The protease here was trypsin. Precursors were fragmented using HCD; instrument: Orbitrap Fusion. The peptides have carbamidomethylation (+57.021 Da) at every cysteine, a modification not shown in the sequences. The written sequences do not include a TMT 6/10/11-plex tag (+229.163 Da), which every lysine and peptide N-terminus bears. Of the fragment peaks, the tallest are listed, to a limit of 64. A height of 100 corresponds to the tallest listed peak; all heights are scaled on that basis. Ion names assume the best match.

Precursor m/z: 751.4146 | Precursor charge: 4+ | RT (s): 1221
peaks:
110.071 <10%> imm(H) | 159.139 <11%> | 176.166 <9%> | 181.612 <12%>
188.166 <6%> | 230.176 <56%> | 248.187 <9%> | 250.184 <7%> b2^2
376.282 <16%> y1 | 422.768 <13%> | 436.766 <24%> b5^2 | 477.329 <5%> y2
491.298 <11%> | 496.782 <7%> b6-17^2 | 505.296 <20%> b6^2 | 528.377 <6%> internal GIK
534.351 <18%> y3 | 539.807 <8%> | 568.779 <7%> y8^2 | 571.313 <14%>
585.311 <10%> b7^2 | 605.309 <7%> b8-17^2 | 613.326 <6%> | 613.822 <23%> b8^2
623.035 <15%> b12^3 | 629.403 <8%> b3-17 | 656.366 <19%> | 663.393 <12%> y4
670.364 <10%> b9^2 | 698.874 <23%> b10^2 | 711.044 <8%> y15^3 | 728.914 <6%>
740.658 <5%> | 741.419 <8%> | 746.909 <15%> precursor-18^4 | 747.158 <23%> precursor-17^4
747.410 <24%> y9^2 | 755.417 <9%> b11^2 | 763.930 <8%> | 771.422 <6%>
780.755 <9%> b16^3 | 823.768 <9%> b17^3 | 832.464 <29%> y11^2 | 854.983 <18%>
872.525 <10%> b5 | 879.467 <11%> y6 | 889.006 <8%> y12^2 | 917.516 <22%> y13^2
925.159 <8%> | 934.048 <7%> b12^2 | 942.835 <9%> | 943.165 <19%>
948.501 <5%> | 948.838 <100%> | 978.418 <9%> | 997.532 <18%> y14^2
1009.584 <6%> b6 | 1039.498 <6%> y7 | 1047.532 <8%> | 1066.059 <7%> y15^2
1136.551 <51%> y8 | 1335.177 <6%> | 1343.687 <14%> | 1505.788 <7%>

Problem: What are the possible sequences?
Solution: {"IRFPEHCGIGIKPCSEEGTK": "99%"}

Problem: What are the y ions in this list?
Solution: y1, y2, y3, y4, y6, y7, y8, y9, y11, y12, y13, y14 and y15.

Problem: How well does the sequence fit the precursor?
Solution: Error in ppm: +6.9 (calculated m/z 751.4094).

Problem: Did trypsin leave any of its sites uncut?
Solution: The sequence shows 1: after R2.